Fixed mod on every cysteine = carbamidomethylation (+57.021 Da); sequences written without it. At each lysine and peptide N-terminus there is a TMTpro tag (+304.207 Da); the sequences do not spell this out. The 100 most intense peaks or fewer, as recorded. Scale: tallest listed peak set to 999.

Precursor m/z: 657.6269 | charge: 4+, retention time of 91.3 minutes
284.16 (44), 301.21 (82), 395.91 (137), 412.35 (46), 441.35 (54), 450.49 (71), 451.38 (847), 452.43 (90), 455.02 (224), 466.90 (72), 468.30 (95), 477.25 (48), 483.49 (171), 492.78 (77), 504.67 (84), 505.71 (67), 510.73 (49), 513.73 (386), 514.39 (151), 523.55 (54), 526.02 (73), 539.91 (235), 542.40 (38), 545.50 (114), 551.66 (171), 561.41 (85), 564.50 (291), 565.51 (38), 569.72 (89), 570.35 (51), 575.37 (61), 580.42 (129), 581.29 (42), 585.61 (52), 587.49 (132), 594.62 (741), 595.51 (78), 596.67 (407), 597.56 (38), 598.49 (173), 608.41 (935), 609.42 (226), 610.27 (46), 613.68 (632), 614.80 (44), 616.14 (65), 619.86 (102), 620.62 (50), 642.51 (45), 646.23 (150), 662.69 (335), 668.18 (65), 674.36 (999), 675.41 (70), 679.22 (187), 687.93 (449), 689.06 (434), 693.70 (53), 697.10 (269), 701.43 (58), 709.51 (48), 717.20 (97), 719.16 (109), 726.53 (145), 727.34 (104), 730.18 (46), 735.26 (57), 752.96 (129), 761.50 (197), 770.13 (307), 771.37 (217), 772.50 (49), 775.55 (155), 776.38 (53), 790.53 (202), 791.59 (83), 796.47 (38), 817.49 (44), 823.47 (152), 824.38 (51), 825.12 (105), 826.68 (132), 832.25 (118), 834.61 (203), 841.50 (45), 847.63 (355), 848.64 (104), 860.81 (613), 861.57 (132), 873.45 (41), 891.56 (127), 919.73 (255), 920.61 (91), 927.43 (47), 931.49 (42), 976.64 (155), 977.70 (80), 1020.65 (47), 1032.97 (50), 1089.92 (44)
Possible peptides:
#1 STDYHGLLLPHIEGPEIK (very strong, 99%)
Modified residues: only the fixed ones
Chemical formula: C108[13C]14H193N25[15N]4O34
Monoisotopic mass: 2626.4616 Da
Matched intensity: 59%
Backbone bonds with an ion: 13 of 17
Organism: Homo sapiens
Neutral mass: 2626.478 Da
Fragment matches:
451.38  y1
564.50  y2
790.53  y4
395.91  y4(2+)
847.63  y5
976.64  y6
662.69  y9(2+)
719.16  y10(2+)
775.55  y11(2+)
832.25  y12(2+)
860.81  y13(2+)
674.36  y15(3+)
608.41  b3
455.02  b5(2+)
483.49  b6(2+)
539.91  b7(2+)
596.67  b8(2+)
701.43  b10(2+)
770.13  b11(2+)
513.73  b11(3+)
826.68  b12(2+)
594.62  b13(3+)
919.73  b14(2+)
613.68  b14(3+)
580.42  a3
452.43  y1+i
565.51  y2+i
609.42  b3+i
791.59  y4+i
848.64  y5+i
977.70  y6+i

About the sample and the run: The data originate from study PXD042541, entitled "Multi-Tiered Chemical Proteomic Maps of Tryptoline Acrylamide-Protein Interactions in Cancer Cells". The biological material was derived from Homo sapiens. Recorded for this sample: strain: Ramos; material: cells. Digest: trypsin. The experiment used CID for fragmentation. Fragment tolerance: 0.5 m/z.